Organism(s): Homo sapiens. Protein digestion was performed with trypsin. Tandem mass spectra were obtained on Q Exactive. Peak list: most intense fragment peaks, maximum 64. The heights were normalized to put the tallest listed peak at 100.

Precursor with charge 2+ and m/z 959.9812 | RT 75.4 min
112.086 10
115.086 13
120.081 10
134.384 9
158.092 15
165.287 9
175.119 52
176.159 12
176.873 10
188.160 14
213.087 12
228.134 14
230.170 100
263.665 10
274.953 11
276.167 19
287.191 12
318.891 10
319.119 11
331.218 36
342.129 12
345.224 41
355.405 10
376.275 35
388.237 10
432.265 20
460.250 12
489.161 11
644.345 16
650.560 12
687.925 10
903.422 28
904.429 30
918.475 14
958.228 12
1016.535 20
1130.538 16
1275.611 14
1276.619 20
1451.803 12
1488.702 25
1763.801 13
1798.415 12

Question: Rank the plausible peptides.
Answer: (tmt)-TTPN(deam)SGDVQVTEDAVR - 98%

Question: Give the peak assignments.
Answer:
230.170: cleaved tag
175.119: y1
345.224: y3
331.218: b1
904.429: b7 isotope
903.422: b7
1016.535: y9
1276.619: y12 isotope
432.265: b2
644.345: b4
158.092: y1-NH3
1275.611: y12
460.250: y4
112.086: imm R-NH3

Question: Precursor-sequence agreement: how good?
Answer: Since the calculated m/z is 959.9814, the error works out to -0.2 ppm.

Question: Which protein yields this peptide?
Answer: General transcription factor IIF subunit 1 (GTF2F1, P35269), residues 445 to 460.

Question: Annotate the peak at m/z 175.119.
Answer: m/z 175.119 = y1; the last residue (R), charge 1+.